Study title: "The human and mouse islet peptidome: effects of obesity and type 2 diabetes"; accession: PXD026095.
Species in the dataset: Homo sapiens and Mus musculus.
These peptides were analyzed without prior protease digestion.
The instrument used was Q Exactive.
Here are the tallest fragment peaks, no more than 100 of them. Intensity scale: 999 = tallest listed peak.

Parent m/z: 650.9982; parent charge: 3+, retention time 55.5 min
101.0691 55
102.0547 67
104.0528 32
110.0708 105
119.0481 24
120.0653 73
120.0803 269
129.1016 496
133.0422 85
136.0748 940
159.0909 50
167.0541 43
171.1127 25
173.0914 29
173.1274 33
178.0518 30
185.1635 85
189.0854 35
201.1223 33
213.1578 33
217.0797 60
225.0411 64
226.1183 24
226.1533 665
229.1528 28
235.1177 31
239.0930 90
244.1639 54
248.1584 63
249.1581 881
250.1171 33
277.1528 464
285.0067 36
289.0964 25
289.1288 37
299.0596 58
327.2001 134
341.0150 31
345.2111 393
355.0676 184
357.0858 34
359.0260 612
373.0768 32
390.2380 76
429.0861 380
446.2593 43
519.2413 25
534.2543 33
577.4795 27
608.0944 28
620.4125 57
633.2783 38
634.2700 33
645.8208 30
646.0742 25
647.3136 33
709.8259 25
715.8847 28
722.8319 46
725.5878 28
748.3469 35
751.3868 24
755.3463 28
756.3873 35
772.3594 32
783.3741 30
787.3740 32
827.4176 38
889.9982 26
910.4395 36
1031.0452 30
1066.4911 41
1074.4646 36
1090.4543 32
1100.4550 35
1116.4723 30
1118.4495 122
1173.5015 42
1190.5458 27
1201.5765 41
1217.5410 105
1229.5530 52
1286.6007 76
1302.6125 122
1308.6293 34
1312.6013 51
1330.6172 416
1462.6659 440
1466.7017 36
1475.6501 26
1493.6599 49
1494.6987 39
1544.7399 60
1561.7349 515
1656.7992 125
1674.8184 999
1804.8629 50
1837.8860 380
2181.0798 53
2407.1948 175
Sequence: LYLVC[+57.0215]GERGFFYTPKT [near certain, 99%]
Calculated monoisotopic mass: 1949.9710 Da | Precursor mass error: +0.9 ppm | Share of listed intensity explained: 57% | Cleavages seen: 9 of 15 | Neutral mass: 1949.973 Da
Annotated peaks:
102.0547 → y1-H2O
120.0653 → y1
120.0803 → imm(F)
133.0422 → imm(C(cam))
136.0748 → imm(Y)
185.1635 → int LV-CO
213.1578 → int LV
226.1533 → int PK
248.1584 → y2
249.1581 → a2
277.1528 → b2
327.2001 → y3-H2O
345.2111 → y3
390.2380 → b3
446.2593 → y4
722.8319 → y12-H2O 2+
756.3873 → y6
772.3594 → y13-H2O 2+
910.4395 → y15-H2O 2+
1462.6659 → y12
1561.7349 → y13
1656.7992 → y14-H2O
1674.8184 → y14
1837.8860 → y15